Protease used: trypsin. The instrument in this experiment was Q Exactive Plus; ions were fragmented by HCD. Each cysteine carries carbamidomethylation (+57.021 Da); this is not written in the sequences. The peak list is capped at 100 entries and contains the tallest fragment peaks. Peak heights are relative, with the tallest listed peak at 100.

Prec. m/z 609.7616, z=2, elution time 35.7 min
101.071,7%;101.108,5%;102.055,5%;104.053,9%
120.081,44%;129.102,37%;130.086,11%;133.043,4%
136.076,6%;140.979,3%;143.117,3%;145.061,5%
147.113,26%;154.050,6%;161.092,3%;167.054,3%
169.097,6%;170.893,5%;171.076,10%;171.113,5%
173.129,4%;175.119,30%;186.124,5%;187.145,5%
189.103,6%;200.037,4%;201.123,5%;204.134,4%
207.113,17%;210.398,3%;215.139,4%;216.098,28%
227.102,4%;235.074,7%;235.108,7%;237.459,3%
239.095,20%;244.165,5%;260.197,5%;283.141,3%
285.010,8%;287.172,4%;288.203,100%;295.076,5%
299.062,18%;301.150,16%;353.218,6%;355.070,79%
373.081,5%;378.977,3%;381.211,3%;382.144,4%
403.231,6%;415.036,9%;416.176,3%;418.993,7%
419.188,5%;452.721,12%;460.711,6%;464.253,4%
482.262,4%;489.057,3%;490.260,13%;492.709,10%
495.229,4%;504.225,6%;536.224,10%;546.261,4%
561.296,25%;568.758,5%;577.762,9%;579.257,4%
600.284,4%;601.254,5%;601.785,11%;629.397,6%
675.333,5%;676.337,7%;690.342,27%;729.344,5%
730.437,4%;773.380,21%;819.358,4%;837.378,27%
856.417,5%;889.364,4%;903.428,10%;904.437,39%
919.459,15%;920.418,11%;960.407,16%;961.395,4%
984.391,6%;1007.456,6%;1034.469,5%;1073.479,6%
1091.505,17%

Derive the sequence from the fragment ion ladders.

The precursor appears at m/z 609.7616 with charge 2+; its neutral mass is 1217.509 Da.

The y series is read from the C-terminus and starts from water plus a proton (19.018):
y1 175.119: +156.101 = R
y2 288.203: +113.084 = L/I
y3 403.231: +115.028 = D
y4 490.260: +87.029 = S
y5 561.296: +71.036 = A
y6 690.342: +129.046 = E
y7 837.378: +147.036 = M(+15.99)
Delta mass, final y ion to intact peptide (MH+): 381.14 = a gap of unknown composition

b ladder, read from the N-terminal end, beginning with a proton (1.007):
b2 235.108: +234.101 = maybe A + Y, or F + S, or H + P; order not shown
b3 382.144: +147.036 = M(+15.99)

What the steps support is [234.101]M(ox)M(ox)EASDLR; they leave the rest open. Any L could be I.

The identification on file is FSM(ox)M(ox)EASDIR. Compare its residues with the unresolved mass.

- FS: calculated 234.100, observed 234.101
Calculated mass 1217.506 Da; observed 1217.509 Da.

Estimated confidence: 0.99
Fragment assignments: 102.055 (imm(E)) | 104.053 (imm(M)) | 120.081 (imm(F)) | 175.119 (y1) | 207.113 (a2) | 235.108 (b2) | 288.203 (y2) | 382.144 (b3) | 403.231 (y3) | 419.188 (y7 2+) | 460.711 (y8-CH4SO 2+) | 490.260 (y4) | 492.709 (y8 2+) | 504.225 (y9-CH4SO 2+) | 536.224 (y9 2+) | 561.296 (y5) | 577.762 (precursor-CH4SO 2+) | 601.254 (precursor-NH3 2+) | 690.342 (y6) | 773.380 (y7-CH4SO) | 819.358 (y7-H2O) | 837.378 (y7) | 920.418 (y8-CH4SO)